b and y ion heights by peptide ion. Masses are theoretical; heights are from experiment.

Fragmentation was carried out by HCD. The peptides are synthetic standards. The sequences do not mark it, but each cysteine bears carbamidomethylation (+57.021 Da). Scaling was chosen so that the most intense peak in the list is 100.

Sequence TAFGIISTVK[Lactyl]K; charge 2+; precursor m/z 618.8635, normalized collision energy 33
147.113 25 y1
173.092 47 b2
320.160 8 b3
347.229 67 y2
377.182 25 b4
430.776 1 y7 2+
446.297 17 y3
490.266 9 b5
547.345 21 y4
603.350 1 b6
634.377 78 y5
747.461 100 y6
860.545 16 y7
917.567 66 y8
1064.635 43 y9
1135.672 3 y10

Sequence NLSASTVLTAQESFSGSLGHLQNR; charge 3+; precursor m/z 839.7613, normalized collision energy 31
175.119 40 y1
228.134 100 b2
289.162 12 y2
315.166 18 b3
386.203 16 b4
417.220 27 y3
473.235 14 b5
491.265 7 y9 2+
530.305 17 y4
608.315 2 y11 2+
651.831 5 y12 2+
667.363 12 y5
716.352 12 y13 2+
724.385 31 y6
780.382 9 y14 2+
786.436 2 b8
815.900 10 y15 2+
837.469 11 y7
866.424 18 y16 2+
922.966 30 y17 2+
924.501 5 y8
972.500 5 y18 2+
981.522 34 y9
1023.024 7 y19 2+
1066.540 3 y20 2+
1068.554 29 y10
1102.059 8 y21 2+
1115.061 3 b22 2+
1145.575 16 y22 2+
1215.622 9 b12
1215.623 9 y11
1302.654 24 b13
1302.655 24 y12
1431.698 18 y13
1559.756 7 y14
1630.793 3 y15
1731.841 14 y16

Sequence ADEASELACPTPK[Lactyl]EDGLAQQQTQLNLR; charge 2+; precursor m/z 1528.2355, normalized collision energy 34
175.119 52 y1
288.203 29 y2
316.114 57 b3
387.151 38 b4
402.246 77 y3
474.183 25 b5
515.330 36 y4
603.226 44 b6
643.389 34 y5
716.310 53 b7
744.436 63 y6
787.347 38 b8
872.495 53 y7
956.000 38 y16 2+
1000.553 56 y8
1128.612 66 y9
1199.649 87 y10
1369.755 100 y12
1484.782 47 y13
1613.824 31 y14
1910.993 65 y16

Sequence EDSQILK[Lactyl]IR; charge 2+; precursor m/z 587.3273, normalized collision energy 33
175.119 22 y1
245.077 10 b2
288.203 19 y2
301.205 1 y4 2+
332.109 2 b3
357.747 1 y5 2+
460.167 5 b4
488.319 45 y3
573.251 2 b5
601.403 100 y4
686.336 1 b6
714.487 63 y5
842.546 15 y6
929.578 20 y7
1044.605 4 y8

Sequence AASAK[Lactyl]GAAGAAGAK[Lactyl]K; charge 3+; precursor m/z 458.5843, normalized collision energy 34
143.081 4 b2
147.113 46 y1
230.114 3 b3
279.648 7 b6 2+
309.184 4 y6 2+
315.166 15 b7 2+
347.229 10 y2
408.732 4 y9 2+
418.266 5 y3
437.243 9 y10 2+
501.267 5 b5
514.262 5 b13 2+
537.301 12 y11 2+
558.288 44 b6
616.336 3 y13 2+
617.362 100 y6
629.325 24 b7
745.420 24 y8
757.384 19 b9
816.457 14 y9
873.479 16 y10

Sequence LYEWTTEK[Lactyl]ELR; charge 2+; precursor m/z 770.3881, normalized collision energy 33
175.119 19 y1
277.155 51 b2
288.203 16 y2
406.197 21 b3
417.246 8 y3
424.230 1 y6 2+
592.277 3 b4
617.362 25 y4
693.324 1 b5
746.404 20 y5
847.452 59 y6
948.500 100 y7
1134.579 77 y8
1263.622 64 y9
1426.685 7 y10

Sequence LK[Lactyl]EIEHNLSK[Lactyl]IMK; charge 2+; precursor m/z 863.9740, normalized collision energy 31
147.113 68 y1
278.153 71 y2
314.207 78 b2
391.237 32 y3
411.721 4 b6 2+
443.250 100 b3
453.260 3 y7 2+
521.789 11 y8 2+
556.334 10 b4
568.801 12 b9 2+
591.353 5 y4
668.859 6 b10 2+
678.385 26 y5
685.377 12 b5
707.374 15 y11 2+
725.401 5 b11 2+
791.470 18 y6
807.432 18 y12 2+
822.436 10 b6
905.512 34 y7
936.479 20 b7
1042.571 54 y8
1049.563 16 b8
1136.595 22 b9
1171.614 45 y9
1284.698 32 y10
1336.711 31 b10
1413.741 38 y11
1449.795 21 b11
1580.835 1 b12

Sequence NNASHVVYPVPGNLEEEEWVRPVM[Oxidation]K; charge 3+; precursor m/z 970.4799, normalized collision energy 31
147.113 56 y1
294.148 6 y2
387.162 23 b4
393.217 15 y3
490.269 8 y4
491.741 13 b9 2+
589.801 7 b11 2+
595.305 19 y9 2+
618.312 18 b12 2+
623.290 56 b6
646.370 25 y5
659.827 4 y10 2+
675.333 2 b13 2+
722.358 41 b7
724.348 20 y11 2+
731.875 9 b14 2+
745.439 18 y6
796.397 17 b15 2+
885.421 100 b8
914.949 39 y15 2+
931.518 10 y7
964.483 3 y16 2+
982.474 19 b9
1013.009 16 y17 2+
1060.561 12 y8
1081.542 33 b10
1193.609 2 y20 2+
1210.585 10 b21 2+
1235.617 49 b12
1318.646 12 y10
1447.689 16 y11
1462.744 18 b14
1560.773 3 y12

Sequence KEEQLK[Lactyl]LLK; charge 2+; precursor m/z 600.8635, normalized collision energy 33
147.113 71 y1
258.145 17 b2
260.197 100 y2
373.281 41 y3
387.187 7 b3
414.727 12 b6 2+
573.397 18 y4
628.330 14 b5
686.481 16 y5
814.540 16 y6
828.446 27 b6
941.530 37 b7
943.582 62 y7
1054.614 20 b8
1072.625 65 y8

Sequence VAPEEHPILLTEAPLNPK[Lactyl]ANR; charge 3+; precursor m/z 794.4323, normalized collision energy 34
171.113 9 b2
175.119 14 y1
268.166 1 b3
289.162 3 y2
329.188 9 y5 2+
360.199 5 y3
386.209 2 y6 2+
491.277 15 y8 2+
526.796 3 y9 2+
560.315 3 y4
657.368 45 y5
663.310 11 b6
760.362 2 b7
771.411 32 y6
873.446 3 b8
884.495 11 y7
981.548 100 y8
1052.585 17 y9
1141.611 4 y20 2+
1329.705 4 b12
1400.742 10 b13
1718.980 2 y15